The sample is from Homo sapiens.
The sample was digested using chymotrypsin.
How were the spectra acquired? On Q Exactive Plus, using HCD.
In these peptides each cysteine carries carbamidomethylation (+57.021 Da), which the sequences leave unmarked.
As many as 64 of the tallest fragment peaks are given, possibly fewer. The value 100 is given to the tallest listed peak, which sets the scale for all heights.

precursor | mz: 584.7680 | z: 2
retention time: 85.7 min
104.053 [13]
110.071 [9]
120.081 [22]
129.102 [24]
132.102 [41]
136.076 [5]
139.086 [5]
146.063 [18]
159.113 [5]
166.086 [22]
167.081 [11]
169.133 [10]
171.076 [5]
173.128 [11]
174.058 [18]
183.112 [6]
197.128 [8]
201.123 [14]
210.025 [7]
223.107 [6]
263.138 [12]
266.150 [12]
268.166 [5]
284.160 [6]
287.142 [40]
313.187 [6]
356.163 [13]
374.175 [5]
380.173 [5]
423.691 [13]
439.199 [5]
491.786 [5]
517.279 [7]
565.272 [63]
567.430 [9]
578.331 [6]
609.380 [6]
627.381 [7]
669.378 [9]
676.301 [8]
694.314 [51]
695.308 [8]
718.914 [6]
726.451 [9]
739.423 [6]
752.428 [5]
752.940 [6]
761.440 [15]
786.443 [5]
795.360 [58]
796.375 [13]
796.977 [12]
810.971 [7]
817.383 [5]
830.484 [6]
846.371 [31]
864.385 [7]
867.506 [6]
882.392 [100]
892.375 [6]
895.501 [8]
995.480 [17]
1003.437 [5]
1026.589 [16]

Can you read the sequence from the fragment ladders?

Since the precursor at m/z 584.7680 has charge 2+, its neutral mass is 1167.521 Da.

y ions: C-terminus first, starting mass water plus a proton (19.018):
y1 166.086: +147.068 = F
y2 223.107: +57.021 = G
y? 565.272: +342.165 = a gap that may be R + W (this step gives no order)
y? 694.314: +129.042 = E
y? 795.360: +101.046 = T
y? 882.392: +87.032 = S
y? 995.480: +113.088 = L/I
From the end of the y ladder to the whole peptide (MH+): 173.05 = M with the terminal +42.01

The b series goes from the N-terminus, and its starting value is a proton (1.007):
b1 174.058: +173.051 = M with the terminal +42.01
b2 287.142: +113.084 = L/I
b3 374.175: +87.033 = S
b? 817.383: +443.208 = an open gap
Mass difference, last b ion to MH+ minus H2O: 333.14 = a gap that may be F + W (this step gives no order)

b 817.383 plus y 565.272 differs from the neutral mass plus two protons by 213.12 = a gap that may be G + R, or N + V (this step gives no order)
b 817.383 plus y 223.107 differs from the neutral mass plus two protons by 129.05 = E

Putting the steps together: [+42.0106]-MLSTE<gap 213.12>EGF. This is not a full sequence. Each L may be isoleucine.

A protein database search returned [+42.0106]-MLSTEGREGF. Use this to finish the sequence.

213.12 = GR (calculated 213.123)
Peptide mass: 1167.523 Da (calculated).

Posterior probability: 99%
Identified fragments: 166.086 -> y1; 223.107 -> y2; 565.272 -> y5; 694.314 -> y6; 795.360 -> y7; 882.392 -> y8; 995.480 -> y9; 174.058 -> b1; 287.142 -> b2; 374.175 -> b3; 817.383 -> b7; 676.301 -> y6-H2O; 864.385 -> y8-H2O; 356.163 -> b3-H2O; 146.063 -> a1; 173.128 -> internal-LS-CO; 183.112 -> internal-LS-H2O; 201.123 -> internal-LS; 104.053 -> M immonium; 120.081 -> F immonium